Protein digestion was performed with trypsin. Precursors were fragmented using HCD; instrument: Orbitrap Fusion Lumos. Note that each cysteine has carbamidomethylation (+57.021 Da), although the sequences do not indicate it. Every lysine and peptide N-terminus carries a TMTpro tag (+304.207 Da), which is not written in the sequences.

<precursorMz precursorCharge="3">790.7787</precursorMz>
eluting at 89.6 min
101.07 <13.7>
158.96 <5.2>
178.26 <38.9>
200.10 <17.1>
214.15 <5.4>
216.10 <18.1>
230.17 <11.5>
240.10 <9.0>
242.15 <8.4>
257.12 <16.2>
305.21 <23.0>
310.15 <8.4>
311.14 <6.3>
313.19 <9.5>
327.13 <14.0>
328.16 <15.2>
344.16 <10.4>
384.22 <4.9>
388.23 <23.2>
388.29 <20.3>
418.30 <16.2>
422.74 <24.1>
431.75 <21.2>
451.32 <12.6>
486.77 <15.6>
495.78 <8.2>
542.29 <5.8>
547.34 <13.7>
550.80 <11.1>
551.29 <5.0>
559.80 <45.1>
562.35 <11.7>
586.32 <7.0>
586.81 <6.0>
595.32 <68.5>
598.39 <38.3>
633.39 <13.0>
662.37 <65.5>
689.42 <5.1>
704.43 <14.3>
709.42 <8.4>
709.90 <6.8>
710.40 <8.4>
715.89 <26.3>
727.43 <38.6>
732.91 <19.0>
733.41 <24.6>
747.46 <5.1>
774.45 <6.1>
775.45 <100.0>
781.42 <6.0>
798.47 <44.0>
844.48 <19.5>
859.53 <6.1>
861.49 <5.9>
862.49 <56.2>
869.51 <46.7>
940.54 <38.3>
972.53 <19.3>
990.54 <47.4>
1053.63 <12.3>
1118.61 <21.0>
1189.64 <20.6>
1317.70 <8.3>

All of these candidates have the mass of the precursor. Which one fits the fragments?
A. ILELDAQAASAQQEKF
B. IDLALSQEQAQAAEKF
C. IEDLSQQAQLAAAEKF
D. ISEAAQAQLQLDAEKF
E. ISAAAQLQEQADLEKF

Candidate C: IEDLSQQAQLAAAEKF.

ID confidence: 99%
Fragment matches: 101.07: immonium Q; 200.10: internal QA; 214.15: internal QL-CO; 216.10: internal SQ; 242.15: internal QL; 257.12: internal QQ; 305.21: intact tag; 313.19: internal AQL; 328.16: internal QQA; 344.16: internal SQQ; 384.22: internal AQLA; 418.30: b1; 547.34: b2; 562.35: internal EK; 598.39: y2; 633.39: internal AEK; 662.37: b3; 704.43: internal AAEK; 709.42: y3-H2O; 710.40: y3-NH3; 727.43: y3; 747.46: a4; 775.45: b4; 798.47: y4; 844.48: b5-H2O; 862.49: b5; 869.51: y5; 940.54: y6; 972.53: b6-H2O; 990.54: b6; 1053.63: y7; 1118.61: b7; 1189.64: b8; 1317.70: b9